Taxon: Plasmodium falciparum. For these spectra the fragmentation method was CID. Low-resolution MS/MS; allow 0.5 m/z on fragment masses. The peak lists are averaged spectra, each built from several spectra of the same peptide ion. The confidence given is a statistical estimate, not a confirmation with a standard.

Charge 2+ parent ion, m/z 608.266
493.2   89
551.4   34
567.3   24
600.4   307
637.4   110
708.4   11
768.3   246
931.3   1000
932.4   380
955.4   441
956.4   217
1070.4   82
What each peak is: 637.4 = y(5), 768.3 = y(6), 931.3 = y(7), 955.4 = b(7), 708.4 = b(5)-H2O, 551.4 = a(4), 932.4 = y(7) iso1, 956.4 = b(7) iso1
Possible sequences:
1) HFYMFNDNK (99%)
Calculated mass: 1214.5179 Da; Explained intensity: 83%; Bond coverage: 4 of 8; Order taken from the database: H1-F2, F5-D7, N8-K9